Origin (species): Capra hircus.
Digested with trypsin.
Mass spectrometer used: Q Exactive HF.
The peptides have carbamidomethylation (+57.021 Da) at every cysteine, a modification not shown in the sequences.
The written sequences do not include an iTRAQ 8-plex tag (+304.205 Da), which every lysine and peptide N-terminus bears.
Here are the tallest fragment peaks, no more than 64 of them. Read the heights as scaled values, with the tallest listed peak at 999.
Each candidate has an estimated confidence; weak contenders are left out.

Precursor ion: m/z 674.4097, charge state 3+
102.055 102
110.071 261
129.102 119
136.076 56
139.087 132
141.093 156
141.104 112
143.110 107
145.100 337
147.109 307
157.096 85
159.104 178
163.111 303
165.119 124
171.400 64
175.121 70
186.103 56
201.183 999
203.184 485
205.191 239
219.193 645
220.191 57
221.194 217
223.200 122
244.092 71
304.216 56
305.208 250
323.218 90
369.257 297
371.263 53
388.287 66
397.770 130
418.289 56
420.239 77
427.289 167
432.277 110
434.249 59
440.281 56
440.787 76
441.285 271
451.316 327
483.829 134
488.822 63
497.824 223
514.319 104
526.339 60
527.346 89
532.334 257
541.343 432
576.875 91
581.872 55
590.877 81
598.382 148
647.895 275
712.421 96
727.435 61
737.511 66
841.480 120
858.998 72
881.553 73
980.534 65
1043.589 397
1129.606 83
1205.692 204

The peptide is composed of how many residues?
A total of 10 residues.

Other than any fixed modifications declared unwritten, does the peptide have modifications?
No modification to report.

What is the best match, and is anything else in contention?
KGSLSVNEFK
Probability correct: 99%

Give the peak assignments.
[(102.06, "Imm-E"), (369.26, "b(1)++"), (397.77, "b(2)++"), (432.28, "b(3)-H2O++"), (441.29, "b(3)++"), (451.32, "y(1)+"), (488.82, "b(4)-H2O++"), (497.82, "b(4)++"), (532.33, "b(5)-H2O++"), (541.34, "b(5)++"), (581.87, "b(6)-H2O++"), (590.88, "b(6)++"), (598.38, "y(2)+"), (647.90, "b(7)++"), (712.42, "b(8)++"), (727.44, "y(3)+"), (737.51, "b(1)+"), (841.48, "y(4)+"), (881.55, "b(3)+")]

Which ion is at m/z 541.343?
Ion b(5)++ is the peak at m/z 541.343: the first 5 residues (KGSLS), charge 2+.

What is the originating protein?
Protein S100-A13 (S100A13, A0A452DSQ1), residues 30 to 39.

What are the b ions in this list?
b1, b2, b3, b4, b5, b6, b7 and b8.